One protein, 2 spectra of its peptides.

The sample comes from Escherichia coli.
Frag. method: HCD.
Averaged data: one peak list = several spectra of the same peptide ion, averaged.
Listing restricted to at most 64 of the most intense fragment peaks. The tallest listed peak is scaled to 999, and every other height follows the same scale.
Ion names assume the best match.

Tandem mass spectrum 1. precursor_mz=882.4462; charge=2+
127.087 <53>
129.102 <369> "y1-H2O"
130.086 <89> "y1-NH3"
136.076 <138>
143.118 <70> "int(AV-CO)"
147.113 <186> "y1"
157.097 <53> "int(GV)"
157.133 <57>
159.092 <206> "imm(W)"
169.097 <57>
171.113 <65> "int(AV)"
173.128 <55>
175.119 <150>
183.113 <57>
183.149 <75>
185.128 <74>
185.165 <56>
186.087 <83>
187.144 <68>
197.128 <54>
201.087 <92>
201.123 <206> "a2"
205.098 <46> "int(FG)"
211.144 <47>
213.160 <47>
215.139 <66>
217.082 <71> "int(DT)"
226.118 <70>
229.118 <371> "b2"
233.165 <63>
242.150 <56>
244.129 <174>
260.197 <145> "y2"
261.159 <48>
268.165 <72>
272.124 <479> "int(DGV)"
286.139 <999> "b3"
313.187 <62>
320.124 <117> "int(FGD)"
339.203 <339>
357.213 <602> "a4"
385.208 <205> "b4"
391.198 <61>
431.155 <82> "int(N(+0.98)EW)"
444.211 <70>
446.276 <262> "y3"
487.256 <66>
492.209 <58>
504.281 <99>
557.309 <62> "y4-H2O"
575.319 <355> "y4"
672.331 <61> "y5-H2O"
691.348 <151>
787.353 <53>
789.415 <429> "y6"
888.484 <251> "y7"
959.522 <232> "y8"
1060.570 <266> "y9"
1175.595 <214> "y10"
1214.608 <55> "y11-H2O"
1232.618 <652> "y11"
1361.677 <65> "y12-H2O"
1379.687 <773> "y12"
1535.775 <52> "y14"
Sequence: IDGVFGDTAVVN(+0.98)EWLK [secure]

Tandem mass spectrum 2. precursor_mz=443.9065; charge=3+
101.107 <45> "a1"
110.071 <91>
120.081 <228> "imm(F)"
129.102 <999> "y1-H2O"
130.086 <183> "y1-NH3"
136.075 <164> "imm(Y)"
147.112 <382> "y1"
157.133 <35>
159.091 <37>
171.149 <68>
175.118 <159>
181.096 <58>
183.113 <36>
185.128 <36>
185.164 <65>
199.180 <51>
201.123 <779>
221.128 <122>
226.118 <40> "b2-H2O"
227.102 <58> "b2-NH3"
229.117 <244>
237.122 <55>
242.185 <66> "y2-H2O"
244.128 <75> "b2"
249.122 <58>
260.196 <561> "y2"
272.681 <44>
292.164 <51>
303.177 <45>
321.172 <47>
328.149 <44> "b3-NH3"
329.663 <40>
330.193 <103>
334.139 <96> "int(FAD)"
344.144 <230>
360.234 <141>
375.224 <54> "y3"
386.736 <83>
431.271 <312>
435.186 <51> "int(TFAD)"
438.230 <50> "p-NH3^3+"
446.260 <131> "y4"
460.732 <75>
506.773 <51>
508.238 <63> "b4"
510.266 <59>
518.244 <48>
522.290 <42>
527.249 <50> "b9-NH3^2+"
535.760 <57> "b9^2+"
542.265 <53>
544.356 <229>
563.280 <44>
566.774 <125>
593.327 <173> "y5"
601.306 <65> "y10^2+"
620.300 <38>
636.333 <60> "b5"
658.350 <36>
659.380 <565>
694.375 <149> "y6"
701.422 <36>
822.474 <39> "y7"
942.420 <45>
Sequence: KDTYKTFADLK [secure]

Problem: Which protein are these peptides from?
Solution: ABC transporter arginine-binding protein 1 (artJ, P30860).

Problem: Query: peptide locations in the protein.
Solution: KDTYKTFADLK (115-125), IDGVFGDTAVVNEWLK (168-183).

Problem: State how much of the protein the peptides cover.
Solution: Coverage: 27 of 243 residues, 11%.